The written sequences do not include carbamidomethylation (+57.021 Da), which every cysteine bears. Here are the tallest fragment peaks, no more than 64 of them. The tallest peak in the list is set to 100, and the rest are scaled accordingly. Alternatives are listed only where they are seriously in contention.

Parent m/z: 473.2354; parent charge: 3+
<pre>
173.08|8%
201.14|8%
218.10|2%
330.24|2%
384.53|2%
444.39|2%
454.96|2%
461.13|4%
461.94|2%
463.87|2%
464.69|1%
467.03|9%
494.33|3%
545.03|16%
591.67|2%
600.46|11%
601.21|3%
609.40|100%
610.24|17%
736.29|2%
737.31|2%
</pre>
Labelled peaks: {"y10^2": 494.33, "y11^2": 545.03, "y12^2": 609.40, "y13^3": 444.39, "b2": 201.14, "b3": 330.24, "a2": 173.08, "y12-H2O^2 or b12^2": 600.46}
Candidate peptides:
- SLETRPTGADGDAK | fairly high
Theoretical neutral mass: 1416.6845 Da | Precursor error: -0.1 ppm | Explained intensity: 76% | Bonds covered: 4 of 13 | Protein: Methyltransferase type 11 domain-containing protein (KP509_15G068100, A0A8T2T4F8) | Species: Ceratopteris richardii | Measured neutral mass: 1416.684 Da

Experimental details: Sample organism: Ceratopteris richardii. Recorded for this sample: run type: fraction series; material: frond extract; extract: native extract, size exclusion chromatography. Cleaved with trypsin. MS instrument: Orbitrap Fusion. MS2 resolution: low (0.5 m/z tolerance).